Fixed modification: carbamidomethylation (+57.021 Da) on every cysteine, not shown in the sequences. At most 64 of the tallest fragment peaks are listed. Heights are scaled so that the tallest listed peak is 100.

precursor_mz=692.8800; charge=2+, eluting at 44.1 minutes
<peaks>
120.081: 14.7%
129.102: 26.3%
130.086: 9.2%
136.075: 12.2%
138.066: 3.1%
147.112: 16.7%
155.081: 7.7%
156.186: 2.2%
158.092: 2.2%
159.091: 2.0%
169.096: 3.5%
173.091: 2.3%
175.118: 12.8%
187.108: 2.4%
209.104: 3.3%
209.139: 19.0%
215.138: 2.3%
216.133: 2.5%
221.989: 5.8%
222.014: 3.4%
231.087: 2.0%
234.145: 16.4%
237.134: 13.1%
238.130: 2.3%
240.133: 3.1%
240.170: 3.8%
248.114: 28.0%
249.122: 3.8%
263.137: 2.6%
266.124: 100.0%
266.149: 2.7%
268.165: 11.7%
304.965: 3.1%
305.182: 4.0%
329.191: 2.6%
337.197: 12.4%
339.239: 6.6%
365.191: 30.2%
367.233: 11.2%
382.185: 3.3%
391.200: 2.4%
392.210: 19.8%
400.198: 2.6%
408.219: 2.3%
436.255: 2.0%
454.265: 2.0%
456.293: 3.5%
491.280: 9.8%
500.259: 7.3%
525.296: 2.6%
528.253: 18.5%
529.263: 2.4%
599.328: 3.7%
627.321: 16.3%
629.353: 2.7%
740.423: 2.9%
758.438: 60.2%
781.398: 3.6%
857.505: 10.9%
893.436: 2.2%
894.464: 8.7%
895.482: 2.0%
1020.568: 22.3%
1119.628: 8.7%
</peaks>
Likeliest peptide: GAHVYVPGIVSASK
Estimated confidence: near certain, 99%
Modified residues: none | Formula: C63H101N17O18 | Precursor mass error: -4.0 ppm | Explained intensity: 83% | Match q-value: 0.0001 | Source protein: tRNA (cytosine(72)-C(5))-methyltransferase NSUN6 (Nsun6, Q7TS68) | Protein positions: 127-140 | Precursor neutral mass: 1383.745 Da | Order not shown by the fragments: G1-H3, P7-G8
Matched peaks: 129.102 (y_1-H2O); 130.086 (y_1-NH3); 136.075 (Imm-Y); 147.112 (y_1); 155.081 (internal-PG); 169.096 (internal-VS-H2O); 187.108 (internal-VS); 209.104 (internal-AH); 209.139 (internal-HV-CO); 216.133 (y_2-H2O); 234.145 (y_2); 237.134 (internal-HV); 238.130 (a_3); 248.114 (b_3-H2O); 263.137 (internal-VY); 266.124 (b_3); 268.165 (internal-PGI); 305.182 (y_3); 337.197 (a_4); 365.191 (b_4); 367.233 (internal-VPGI); 391.200 (b_8(2+)); 392.210 (y_4); 400.198 (internal-HVY); 454.265 (internal-PGIVS); 491.280 (y_5); 500.259 (a_5); 528.253 (b_5); 599.328 (a_6); 627.321 (b_6); 740.423 (y_8-H2O); 758.438 (y_8); 781.398 (b_8); 857.505 (y_9); 1020.568 (y_10); 1119.628 (y_11)

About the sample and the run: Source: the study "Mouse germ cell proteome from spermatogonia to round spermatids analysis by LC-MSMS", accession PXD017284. Biological source: Mus musculus. Conditions of this sample: material: male germ cells; fraction: fraction 5. For digestion, trypsin was used. The spectra come from Q Exactive HF, and fragmentation was by HCD.